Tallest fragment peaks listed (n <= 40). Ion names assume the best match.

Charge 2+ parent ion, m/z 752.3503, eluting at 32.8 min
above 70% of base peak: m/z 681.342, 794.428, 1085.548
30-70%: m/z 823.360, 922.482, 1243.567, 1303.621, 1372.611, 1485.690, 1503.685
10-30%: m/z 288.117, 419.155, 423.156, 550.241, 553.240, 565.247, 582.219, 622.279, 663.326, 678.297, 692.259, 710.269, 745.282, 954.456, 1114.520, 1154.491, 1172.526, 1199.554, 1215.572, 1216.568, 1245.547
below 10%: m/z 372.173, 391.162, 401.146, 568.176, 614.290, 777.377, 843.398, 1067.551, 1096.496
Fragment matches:
* 553.240 = y(4)
* 681.342 = y(5) +K
* 794.428 = y(6) +I
* 922.482 = y(7) +Q
* 1085.548 = y(8) +Y
* 1216.568 = y(9) +M
* 1303.621 = y(10) +S
* 288.117 = b(3) +AES
* 419.155 = b(4) +M
* 582.219 = b(5) +Y
* 710.269 = b(6) +Q
* 823.360 = b(7) +I
* 1114.520 = b(9) +KY
* 1243.567 = b(10) +E
* 622.279 = b(10)++
* 1372.611 = b(11) +E
* 372.173 = y(3)-H2O
* 663.326 = y(5)-H2O
* 777.377 = y(6)-NH3
* 1067.551 = y(8)-H2O
* 1199.554 = y(9)-NH3
* 401.146 = b(4)-H2O
* 692.259 = b(6)-H2O
* 1096.496 = b(9)-H2O
* 678.297 = b(11)-NH3++
* 391.162 = a(4)
* 1215.572 = a(10)
* 1503.685 = prec
* 550.241 = internal KYEE
Best match: AESMYQIKYEEL [confident]
Modifications: none; Monoisotopic mass: 1502.6963 Da; Mass error: -6.8 ppm; Bonds covered: 10 of 11; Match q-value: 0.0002; From protein: Keratin, type II cytoskeletal 8 (KRT8, P05787); Location: 278-289; Precursor neutral mass: 1502.686 Da; Order not fixed by the main ion series: A1-E2

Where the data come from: Taxonomy: Homo sapiens. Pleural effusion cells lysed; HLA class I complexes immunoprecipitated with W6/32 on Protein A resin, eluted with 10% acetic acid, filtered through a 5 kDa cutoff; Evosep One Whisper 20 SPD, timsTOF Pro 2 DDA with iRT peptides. Recorded for this sample: material: pleural effusion cells; clinical group: epithelioid malignant pleural mesothelioma; extract: HLA class I peptides (W6/32 immunoprecipitation). Digestion: none; peptides measured without protease treatment. The instrument in this experiment was Bruker Daltonics timsTOF series.